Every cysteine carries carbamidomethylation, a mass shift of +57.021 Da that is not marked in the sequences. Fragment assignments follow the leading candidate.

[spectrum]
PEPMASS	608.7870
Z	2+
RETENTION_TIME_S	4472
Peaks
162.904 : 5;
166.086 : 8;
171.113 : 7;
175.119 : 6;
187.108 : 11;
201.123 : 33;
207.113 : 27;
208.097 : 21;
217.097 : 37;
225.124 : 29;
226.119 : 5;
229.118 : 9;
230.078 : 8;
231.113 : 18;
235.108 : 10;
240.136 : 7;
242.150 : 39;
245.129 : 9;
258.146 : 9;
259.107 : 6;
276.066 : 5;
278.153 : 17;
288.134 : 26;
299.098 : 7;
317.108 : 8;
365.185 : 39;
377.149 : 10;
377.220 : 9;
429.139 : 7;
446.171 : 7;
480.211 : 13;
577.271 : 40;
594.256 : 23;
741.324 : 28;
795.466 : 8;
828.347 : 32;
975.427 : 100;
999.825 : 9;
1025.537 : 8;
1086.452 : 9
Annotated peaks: y2 +MK = 278.153, y3 +S = 365.185, y4 +D = 480.211, y5 +N = 594.256, y6 +F = 741.324, y7 +S = 828.347, y8 +F = 975.427, b2 +IQ = 242.150, y9-17 = 1086.452, b2-17 = 225.124, int(FS-28) = 207.113, int(FS-18) = 217.097, int(ND) = 230.078, int(FS) = 235.108, int(NDS-18) = 299.098, int(NDS) = 317.108, int(FND) = 377.149
Assignment: IQFSFNDSMK
P(correct): 99%
Formula: C54H81N13O17S
Calculated monoisotopic mass: 1215.5594 Da
Bonds covered: 7 of 9
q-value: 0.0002
Neutral mass: 1215.559 Da
Order not shown by the fragments: I1-Q2, M9-K10

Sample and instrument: The study asks how the proteome of the anoxia-tolerant crucian carp responds to anoxia and reoxygenation. Brain, heart and liver from fish kept in normoxia, five days of anoxia, or five days of anoxia plus one day of reoxygenation (six fish per group) were analysed by label-free proteomics. Tissue lysis, acetone precipitation, reduction and alkylation, trypsin digestion, ZipTip C18 cleanup; nano-LC on a 50 cm PepMap C18 column with a Q Exactive, data-dependent top-10 HCD, label-free quantification. Experimental condition: organism: Carassius carassius. Peptides were produced with trypsin as the protease. Spectra were acquired on Q Exactive.